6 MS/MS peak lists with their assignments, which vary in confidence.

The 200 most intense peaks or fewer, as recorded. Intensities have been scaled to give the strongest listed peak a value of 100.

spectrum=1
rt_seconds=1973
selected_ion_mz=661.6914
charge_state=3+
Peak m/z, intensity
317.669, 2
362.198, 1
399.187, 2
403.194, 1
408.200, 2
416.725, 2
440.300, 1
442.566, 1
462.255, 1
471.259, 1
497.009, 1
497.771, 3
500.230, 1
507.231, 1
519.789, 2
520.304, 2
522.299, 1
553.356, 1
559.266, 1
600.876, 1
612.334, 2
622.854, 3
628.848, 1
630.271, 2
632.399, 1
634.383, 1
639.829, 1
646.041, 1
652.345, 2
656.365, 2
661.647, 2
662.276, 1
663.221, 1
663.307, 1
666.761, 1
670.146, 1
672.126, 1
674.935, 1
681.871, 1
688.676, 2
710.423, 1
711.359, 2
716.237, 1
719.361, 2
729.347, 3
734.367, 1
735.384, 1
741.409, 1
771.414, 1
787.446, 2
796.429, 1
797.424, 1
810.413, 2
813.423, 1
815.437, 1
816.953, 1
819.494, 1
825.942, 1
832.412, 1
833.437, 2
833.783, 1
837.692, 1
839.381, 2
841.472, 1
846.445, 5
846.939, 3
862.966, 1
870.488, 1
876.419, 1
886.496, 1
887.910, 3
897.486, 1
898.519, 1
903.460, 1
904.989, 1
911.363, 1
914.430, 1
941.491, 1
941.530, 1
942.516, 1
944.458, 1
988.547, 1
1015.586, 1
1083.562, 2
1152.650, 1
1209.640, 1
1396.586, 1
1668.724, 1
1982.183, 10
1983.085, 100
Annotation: 317.67 y5^2; 735.38 y6 +T; 832.41 y7 +P; 416.73 y7^2; 741.41 b6; 941.49 b8 +VT; 471.26 b8^2; 519.79 b9^2 +P; 904.99 b16^2; 408.20 y7-NH3^2; 362.20 b6-H2O^2; 462.26 b8-H2O^2; 1983.09 p
Interpretation: [Carbamidomethyl]-IGRIEDVTPIPTDSTRR - outside chance, 25%; else IGRIE[Carbamidomethyl]DVTPIPTDSTRR - outside chance, 5%; else IGRIED[Carbamidomethyl]VTPIPTDSTRR - outside chance, 5%
The site of the modification is ambiguous.

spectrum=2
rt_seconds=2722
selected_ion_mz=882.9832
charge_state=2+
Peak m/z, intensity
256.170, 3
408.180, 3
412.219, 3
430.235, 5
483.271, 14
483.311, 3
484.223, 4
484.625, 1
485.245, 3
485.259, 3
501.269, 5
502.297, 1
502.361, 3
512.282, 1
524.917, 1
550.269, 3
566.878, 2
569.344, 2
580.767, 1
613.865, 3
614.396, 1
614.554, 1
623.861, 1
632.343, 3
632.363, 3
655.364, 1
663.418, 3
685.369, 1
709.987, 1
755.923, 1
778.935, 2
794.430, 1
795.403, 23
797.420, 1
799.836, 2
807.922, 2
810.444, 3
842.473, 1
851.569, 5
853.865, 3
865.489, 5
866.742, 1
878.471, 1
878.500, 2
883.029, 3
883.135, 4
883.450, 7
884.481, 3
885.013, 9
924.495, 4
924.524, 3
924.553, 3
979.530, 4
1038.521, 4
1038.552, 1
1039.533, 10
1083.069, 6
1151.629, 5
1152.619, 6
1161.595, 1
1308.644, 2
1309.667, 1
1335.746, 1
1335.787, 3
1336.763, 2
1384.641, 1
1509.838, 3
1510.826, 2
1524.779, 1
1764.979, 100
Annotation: 632.34 y6; 795.40 y7 +Y; 1038.52 y9 +DK; 1151.63 y10 +I; 1335.75 y12 +AI; 256.17 b2 +[Carbamidomethyl]-VV; 430.24 b4 +SS; 501.27 b5 +A; 842.47 b8 +IID; 623.86 b11^2 +KYI; 412.22 b4-H2O; 483.27 b5-H2O; 1764.98 p
Interpretation: [Carbamidomethyl]-VVSSAIIDKYIGESAR - favoured, 75%

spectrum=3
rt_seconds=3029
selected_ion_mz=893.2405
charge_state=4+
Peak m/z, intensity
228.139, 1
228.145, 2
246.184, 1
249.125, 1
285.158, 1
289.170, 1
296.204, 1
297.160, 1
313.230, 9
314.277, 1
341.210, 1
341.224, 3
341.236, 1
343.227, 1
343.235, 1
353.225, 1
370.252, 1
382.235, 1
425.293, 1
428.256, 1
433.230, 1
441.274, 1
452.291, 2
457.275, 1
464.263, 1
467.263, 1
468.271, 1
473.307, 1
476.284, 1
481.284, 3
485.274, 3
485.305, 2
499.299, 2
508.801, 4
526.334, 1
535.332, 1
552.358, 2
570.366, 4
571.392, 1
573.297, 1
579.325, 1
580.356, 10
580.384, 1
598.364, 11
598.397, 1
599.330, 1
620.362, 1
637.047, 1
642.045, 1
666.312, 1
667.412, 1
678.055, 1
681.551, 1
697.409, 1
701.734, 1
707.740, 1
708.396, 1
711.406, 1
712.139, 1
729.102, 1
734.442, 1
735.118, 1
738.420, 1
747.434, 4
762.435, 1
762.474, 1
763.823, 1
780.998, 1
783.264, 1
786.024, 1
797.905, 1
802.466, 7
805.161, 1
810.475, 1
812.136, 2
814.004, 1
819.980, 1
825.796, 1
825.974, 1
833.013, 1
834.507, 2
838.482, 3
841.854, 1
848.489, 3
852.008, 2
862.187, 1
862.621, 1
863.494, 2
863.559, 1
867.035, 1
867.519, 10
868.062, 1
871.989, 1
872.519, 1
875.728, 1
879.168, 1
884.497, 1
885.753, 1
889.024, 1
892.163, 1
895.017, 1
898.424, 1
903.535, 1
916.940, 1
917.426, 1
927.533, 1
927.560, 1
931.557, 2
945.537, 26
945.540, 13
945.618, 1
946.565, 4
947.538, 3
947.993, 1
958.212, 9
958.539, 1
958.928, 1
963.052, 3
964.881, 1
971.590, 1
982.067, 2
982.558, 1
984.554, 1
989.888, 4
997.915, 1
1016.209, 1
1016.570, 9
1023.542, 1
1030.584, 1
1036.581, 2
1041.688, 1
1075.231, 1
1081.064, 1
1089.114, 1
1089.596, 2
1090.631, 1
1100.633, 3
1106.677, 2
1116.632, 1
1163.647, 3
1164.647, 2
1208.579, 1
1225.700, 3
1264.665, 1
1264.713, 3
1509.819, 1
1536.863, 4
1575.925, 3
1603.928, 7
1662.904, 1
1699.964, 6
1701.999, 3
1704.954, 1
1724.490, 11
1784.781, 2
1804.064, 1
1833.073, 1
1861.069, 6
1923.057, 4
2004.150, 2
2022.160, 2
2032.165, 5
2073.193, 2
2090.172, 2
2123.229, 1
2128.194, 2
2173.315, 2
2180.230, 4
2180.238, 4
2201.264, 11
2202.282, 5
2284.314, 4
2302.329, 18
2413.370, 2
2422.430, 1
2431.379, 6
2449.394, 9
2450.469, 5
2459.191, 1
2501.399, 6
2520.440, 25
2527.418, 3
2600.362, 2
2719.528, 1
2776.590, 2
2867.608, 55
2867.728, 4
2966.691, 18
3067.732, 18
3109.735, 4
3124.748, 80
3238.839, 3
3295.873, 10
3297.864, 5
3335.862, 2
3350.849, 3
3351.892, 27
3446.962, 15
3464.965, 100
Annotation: -
Interpretation: none found

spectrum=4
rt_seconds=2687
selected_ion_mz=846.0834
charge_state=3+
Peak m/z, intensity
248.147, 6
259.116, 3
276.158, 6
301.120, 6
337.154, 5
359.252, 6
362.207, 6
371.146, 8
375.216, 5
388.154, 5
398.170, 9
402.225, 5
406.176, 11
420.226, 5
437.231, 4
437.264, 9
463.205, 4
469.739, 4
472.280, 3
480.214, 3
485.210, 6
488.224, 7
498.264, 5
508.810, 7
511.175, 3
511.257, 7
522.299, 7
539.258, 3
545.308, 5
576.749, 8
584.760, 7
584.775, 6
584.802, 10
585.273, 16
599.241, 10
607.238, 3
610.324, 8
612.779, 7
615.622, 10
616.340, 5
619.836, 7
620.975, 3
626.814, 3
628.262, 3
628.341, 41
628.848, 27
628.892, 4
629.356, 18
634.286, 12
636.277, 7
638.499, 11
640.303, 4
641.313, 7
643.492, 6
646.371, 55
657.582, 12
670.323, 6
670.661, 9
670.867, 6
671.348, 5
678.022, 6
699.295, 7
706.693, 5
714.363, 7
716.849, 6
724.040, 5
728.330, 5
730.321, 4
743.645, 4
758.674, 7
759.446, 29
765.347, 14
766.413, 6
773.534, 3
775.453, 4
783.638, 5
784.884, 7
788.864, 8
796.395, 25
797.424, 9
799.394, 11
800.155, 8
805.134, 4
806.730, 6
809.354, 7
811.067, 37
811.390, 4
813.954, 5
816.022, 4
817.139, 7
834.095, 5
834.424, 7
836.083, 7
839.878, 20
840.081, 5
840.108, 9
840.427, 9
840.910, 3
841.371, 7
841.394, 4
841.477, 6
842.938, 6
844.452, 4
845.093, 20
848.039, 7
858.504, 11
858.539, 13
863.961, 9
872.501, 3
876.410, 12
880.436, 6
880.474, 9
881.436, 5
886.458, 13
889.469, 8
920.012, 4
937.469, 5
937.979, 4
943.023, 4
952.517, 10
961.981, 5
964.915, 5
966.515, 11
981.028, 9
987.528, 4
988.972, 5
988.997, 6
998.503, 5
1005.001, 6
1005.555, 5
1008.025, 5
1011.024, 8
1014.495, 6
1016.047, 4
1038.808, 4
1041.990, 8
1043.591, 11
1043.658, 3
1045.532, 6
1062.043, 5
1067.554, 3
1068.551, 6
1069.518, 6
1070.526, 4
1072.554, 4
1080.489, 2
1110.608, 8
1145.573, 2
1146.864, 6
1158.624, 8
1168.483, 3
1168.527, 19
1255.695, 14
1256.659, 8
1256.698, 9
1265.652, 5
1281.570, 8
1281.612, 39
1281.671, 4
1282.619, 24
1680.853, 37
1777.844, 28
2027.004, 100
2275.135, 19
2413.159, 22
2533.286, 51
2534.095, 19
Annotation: 545.31 y5; 759.45 y7 +IT; 858.50 y8 +V; 1043.59 y10 +GQ; 522.30 y10^2; 1158.62 y11 +D; 1255.70 y12 +P; 628.34 y12^2; 634.29 b6; 876.41 b8 +KN; 1168.53 b10 +YE; 584.76 b10^2; 1281.61 b11 +L; 641.31 b11^2; 839.88 b15^2; 1777.84 b16 +V; 841.48 y8-NH3; 619.84 y12-NH3^2; 1008.03 y18-NH3^2; 301.12 b3-H2O; 388.15 b4-H2O; 937.47 b17-NH3^2; 1072.55 b20-H2O^2; 840.08 p-H2O^3; 840.43 p-NH3^3; 398.17 internal-PDGQ; 610.32 internal-PDGQVI; 628.85 y12^2+i; 1256.70 y12+i; 1282.62 b11+i
Interpretation: [Carbamidomethyl]-SSSSVEKNYELPDGQVITIGAER - outside chance, 30%; else SSSSVEK[Carbamidomethyl]NYELPDGQVITIGAER - outside chance, 5%
The site of the modification is ambiguous.

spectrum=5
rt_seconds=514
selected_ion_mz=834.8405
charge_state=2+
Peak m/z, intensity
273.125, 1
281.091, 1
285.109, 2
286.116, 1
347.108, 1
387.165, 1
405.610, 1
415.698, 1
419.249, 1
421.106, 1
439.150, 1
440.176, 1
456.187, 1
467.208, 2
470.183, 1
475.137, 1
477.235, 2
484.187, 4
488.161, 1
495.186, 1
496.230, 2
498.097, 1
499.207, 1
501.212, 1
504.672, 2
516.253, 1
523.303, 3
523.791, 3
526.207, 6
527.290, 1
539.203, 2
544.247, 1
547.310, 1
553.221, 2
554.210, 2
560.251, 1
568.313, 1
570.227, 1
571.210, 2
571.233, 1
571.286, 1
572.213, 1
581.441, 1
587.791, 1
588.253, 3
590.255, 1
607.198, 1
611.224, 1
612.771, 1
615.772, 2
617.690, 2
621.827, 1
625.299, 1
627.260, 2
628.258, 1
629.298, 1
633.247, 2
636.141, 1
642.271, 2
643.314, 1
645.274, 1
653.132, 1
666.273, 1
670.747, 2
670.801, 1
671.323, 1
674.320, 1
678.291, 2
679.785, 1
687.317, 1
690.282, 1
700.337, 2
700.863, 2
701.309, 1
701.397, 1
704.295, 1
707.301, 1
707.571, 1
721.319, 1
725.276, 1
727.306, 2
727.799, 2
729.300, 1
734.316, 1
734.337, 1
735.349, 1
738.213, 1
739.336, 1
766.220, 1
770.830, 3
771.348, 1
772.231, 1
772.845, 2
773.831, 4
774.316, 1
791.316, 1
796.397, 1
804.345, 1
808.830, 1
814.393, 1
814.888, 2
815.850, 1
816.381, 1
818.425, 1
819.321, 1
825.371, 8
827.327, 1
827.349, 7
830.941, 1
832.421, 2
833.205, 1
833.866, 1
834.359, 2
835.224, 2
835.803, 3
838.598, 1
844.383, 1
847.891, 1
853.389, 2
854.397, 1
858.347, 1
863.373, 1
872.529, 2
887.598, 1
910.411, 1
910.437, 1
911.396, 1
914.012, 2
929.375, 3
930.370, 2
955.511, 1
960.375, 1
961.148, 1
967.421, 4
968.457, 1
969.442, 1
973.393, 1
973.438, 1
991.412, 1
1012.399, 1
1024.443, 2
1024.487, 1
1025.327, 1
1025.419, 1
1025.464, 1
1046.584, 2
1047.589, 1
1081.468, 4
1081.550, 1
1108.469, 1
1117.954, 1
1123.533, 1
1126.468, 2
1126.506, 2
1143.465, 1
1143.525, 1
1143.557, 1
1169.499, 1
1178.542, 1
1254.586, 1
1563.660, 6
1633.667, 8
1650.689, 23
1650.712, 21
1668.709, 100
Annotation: 526.21 y4; 739.34 y6 +GR; 853.39 y8 +GG; 910.41 y9 +G; 967.42 y10 +G; 1024.44 y11 +G; 1081.47 y12 +G; 727.31 y17^2; 770.83 y18^2 +S; 273.13 b3 +QSG; 387.17 b5 +GG; 501.21 b6 +N; 588.25 b7 +S; 645.27 b8 +G; 1143.53 b15; 1563.66 b18 +PC[Carbamidomethyl]Y; 721.32 y6-H2O; 690.28 y16-NH3^2; 484.19 b6-NH3; 570.23 b7-H2O; 571.21 b7-NH3; 627.26 b8-H2O; 1126.47 b15-NH3; 773.83 b18-NH3^2; 560.25 a7; 1668.71 p; 571.23 b7-H2O+i; 572.21 b7-NH3+i; 628.26 b8-H2O+i; 854.40 y8+i
Interpretation: QSGGGNSGGGGGGGRPC[Carbamidomethyl]YS - probable, 90%
Molecular formula: C63H97N25O27S
Share of listed intensity explained: 41%
Residues whose order the peaks leave open: G14-R15, P16-Y18

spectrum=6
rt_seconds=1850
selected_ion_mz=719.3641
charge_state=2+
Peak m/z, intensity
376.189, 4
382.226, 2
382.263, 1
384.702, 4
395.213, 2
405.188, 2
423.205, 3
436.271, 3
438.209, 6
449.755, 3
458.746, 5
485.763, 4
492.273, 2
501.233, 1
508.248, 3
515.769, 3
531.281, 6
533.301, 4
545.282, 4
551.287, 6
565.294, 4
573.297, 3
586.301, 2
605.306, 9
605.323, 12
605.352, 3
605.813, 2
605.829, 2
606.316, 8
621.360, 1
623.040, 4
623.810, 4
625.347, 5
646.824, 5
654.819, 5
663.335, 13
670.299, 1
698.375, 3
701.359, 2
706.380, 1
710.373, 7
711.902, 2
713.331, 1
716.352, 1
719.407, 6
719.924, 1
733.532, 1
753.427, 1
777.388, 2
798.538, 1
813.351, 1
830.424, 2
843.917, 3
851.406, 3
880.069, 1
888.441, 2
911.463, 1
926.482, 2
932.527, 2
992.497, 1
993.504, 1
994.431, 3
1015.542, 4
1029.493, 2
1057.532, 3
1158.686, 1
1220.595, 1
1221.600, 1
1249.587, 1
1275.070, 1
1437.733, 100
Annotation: 625.35 y5; 1015.54 y8 +KFD; 605.31 y9^2 +H[Carbamidomethyl]; 423.21 b3 +IDH[Carbamidomethyl]; 698.38 b5 +KF; 926.48 b7 +DL; 1057.53 b8 +M; 1220.60 b9 +Y; 405.19 b3-H2O; 533.30 b4-H2O; 395.21 a3; 710.37 p-H2O^2; 1437.73 p; 605.81 y9^2+i; 1221.60 b9+i
Interpretation: IDH[Carbamidomethyl]KFDLMYAK - outside chance, 35%

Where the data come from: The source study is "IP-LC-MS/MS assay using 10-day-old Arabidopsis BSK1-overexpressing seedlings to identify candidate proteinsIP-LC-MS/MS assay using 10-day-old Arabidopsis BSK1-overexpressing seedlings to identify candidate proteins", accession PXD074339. Sample source (organism): Arabidopsis thaliana. The study seeks proteins that interact with the kinase BSK1 in Arabidopsis. Experimental condition: material: seedlings; time: 10 days; extract: anti-GFP immunoprecipitation. Proteins were subjected to digestion with trypsin. Measured on timsTOF Pro (CID).